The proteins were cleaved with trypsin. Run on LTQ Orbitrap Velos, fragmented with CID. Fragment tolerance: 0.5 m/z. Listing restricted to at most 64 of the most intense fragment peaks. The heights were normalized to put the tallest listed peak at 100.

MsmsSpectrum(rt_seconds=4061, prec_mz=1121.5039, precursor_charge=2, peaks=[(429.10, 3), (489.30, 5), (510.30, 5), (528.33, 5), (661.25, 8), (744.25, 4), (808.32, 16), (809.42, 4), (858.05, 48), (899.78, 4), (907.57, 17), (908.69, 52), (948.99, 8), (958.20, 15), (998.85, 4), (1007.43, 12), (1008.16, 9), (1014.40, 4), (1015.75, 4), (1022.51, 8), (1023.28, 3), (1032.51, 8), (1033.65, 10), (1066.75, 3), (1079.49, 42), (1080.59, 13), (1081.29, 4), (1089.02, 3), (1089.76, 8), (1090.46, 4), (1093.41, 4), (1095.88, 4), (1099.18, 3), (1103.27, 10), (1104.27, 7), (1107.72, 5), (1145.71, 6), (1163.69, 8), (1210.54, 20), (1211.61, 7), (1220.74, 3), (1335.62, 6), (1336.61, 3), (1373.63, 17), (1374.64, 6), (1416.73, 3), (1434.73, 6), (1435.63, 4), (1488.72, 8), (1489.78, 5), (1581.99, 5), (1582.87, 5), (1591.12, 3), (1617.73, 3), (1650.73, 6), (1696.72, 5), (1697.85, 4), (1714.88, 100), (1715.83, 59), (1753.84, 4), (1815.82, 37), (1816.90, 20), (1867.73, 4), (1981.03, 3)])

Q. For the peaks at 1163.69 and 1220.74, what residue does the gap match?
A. The spacing of 57.05 matches glycine (G), whose residue mass is 57.02.

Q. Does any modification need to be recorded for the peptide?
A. Yes. On the peptide: oxidation on M14.

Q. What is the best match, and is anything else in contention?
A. VEVVTPEDYMGDVM(+15.99)GDLNSR
Probability: 99%

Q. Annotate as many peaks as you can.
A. 489.30 y4; 510.30 b5-H2O; 528.33 b5; 661.25 y6; 808.32 y7; 858.05 y15++; 907.57 y8; 908.69 y16++; 948.99 y17-H2O++; 958.20 y17++; 1007.43 y18++; 1014.40 b9-H2O; 1022.51 y9; 1032.51 b9; 1079.49 y10; 1080.59 y10 iso1; 1145.71 b10-H2O; 1163.69 b10; 1210.54 y11; 1211.61 y11 iso1; 1220.74 b11; 1335.62 b12; 1336.61 b12 iso1; 1373.63 y12; 1374.64 y12 iso1; 1416.73 b13-H2O; 1434.73 b13; 1435.63 b13 iso1; 1488.72 y13; 1489.78 y13 iso1; 1617.73 y14; 1696.72 y15-H2O; 1697.85 y15-H2O iso1; 1714.88 y15; 1715.83 y15 iso1; 1753.84 b16; 1815.82 y16; 1816.90 y16 iso1; 1981.03 b18

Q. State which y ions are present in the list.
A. y4, y6, y7, y8, y9, y10, y11, y12, y13, y14, y15, y16, y17 and y18.

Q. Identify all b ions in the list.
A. b5, b9, b10, b11, b12, b13, b16 and b18.